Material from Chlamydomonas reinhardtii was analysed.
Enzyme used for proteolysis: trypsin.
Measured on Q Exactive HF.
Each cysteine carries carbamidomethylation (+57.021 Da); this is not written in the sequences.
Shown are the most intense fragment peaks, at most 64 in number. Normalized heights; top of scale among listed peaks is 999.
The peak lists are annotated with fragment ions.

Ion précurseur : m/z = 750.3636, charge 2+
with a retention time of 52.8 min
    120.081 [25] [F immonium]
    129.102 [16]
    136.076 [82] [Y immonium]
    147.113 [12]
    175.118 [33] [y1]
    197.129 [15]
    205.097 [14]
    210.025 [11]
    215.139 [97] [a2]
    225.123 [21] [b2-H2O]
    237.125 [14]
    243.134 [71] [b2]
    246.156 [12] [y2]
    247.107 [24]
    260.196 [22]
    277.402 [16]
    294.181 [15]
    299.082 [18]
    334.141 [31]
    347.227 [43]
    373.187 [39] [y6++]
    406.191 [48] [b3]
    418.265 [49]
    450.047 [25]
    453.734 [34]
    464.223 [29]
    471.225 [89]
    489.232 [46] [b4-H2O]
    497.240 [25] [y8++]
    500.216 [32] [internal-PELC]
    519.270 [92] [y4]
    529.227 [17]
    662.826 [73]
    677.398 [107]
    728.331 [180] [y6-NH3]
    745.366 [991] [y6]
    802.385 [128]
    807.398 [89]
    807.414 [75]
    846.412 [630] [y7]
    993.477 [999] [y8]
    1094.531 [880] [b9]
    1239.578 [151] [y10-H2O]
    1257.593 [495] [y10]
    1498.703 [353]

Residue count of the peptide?
12 residues in total.

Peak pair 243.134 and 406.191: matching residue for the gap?
A gap of 163.057 fits tyrosine (Y), residue mass 163.063.

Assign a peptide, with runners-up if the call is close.
ELYTFTPELCAR, probability 0.99

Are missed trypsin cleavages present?
No missed cleavages.